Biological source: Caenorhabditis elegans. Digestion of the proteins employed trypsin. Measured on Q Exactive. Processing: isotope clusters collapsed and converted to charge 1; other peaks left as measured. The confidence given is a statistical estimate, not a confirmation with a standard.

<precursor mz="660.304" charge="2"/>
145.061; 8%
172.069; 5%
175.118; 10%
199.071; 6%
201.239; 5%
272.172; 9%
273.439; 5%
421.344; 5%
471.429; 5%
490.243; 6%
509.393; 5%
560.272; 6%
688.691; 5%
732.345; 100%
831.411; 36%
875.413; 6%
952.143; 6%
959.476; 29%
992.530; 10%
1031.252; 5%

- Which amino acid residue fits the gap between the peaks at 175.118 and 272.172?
  The gap is 97.054, which matches proline (P), residue mass 97.053.

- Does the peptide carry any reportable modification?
  No.

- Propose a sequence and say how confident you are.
  SGSEQVAGNMSPR (prob. 0.99)

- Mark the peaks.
  y(1) 175.12
y(2) 272.17
y(4) 490.24
y(7) 732.35
y(8) 831.41
y(9) 959.48
b(2) 145.06

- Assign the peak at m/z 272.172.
  m/z 272.172: y(2), the last 2 residues (PR), charge 1+.

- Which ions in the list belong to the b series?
  b2.

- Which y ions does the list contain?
  y1, y2, y4, y7, y8 and y9.